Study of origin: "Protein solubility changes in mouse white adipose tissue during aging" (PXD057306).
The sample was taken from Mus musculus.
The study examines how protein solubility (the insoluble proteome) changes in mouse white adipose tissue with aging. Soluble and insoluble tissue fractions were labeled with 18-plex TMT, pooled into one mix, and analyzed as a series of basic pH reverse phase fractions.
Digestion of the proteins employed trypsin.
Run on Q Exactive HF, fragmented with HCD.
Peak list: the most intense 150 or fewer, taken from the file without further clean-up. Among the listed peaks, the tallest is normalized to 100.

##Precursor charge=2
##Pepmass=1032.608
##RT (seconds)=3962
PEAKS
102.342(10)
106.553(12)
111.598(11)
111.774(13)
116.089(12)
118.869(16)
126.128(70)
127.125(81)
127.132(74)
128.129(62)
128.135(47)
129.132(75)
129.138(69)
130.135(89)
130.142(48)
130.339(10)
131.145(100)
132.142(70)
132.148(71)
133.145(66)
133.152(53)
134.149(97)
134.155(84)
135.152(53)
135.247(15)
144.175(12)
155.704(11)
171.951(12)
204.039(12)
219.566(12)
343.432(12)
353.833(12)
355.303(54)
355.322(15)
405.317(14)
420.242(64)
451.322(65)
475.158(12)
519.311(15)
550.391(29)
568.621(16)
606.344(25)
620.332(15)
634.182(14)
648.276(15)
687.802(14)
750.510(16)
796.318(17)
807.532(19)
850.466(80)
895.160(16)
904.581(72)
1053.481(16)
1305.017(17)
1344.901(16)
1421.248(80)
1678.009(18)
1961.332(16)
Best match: (tmtpro)-DVSPFPVNPGSIVK(tmtpro)
Certainty: 0.99
PTMs: a TMTpro tag on the N-terminus and a TMTpro tag on K14 | Theoretical neutral mass: 2063.1912 Da | Intensity explained: 75% | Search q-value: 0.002 | Protein match: Dedicator of cytokinesis protein 9 (Dock9, Q8BIK4) | Position in protein: 1193-1206 | Measured neutral mass: 2063.201 Da | Residues the ladder does not order: P4-F5, P6-N8, S11-I12
Explained peaks: 126.128 reporter | 127.125 reporter | 127.132 reporter | 128.129 reporter | 128.135 reporter | 129.132 reporter | 129.138 reporter | 130.135 reporter | 130.142 reporter | 131.145 reporter | 132.142 reporter | 132.148 reporter | 133.145 reporter | 133.152 reporter | 134.149 reporter | 134.155 reporter | 135.152 reporter | 420.242 b1 | 451.322 y1 | 519.311 b2 | 550.391 y2 | 606.344 b3 | 750.510 y4 | 807.532 y5 | 850.466 b5 | 904.581 y6